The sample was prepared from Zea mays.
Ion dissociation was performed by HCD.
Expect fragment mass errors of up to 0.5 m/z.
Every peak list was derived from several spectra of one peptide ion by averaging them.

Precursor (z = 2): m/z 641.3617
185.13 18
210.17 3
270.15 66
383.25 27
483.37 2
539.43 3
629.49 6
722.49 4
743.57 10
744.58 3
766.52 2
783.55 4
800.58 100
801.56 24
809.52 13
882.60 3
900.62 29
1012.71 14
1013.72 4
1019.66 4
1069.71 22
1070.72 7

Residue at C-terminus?
That is arginine (R).

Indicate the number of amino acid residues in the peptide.
Residue count: 12.

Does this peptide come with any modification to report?
No modifications to list.

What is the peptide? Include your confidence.
* DPGLVGNLLVER 99%

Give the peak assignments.
185.13 is a2, 270.15 is b3, 383.25 is b4, 539.43 is b6, 629.49 is y5, 743.57 is y6, 744.58 is y6 13C, 766.52 is b8, 783.55 is y7-NH3, 800.58 is y7, 801.56 is y7 13C, 882.60 is y8-NH3, 1012.71 is y9, 1013.72 is y9 13C, 1069.71 is y10, 1070.72 is y10 13C

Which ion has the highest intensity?
Peak at m/z 800.58, assigned y7: the last 7 residues (GNLLVER), charge 1+.

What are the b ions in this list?
b3, b4, b6 and b8.

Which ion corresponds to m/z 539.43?
m/z 539.43 corresponds to b6, i.e. the first 6 residues (DPGLVG), charge 1+.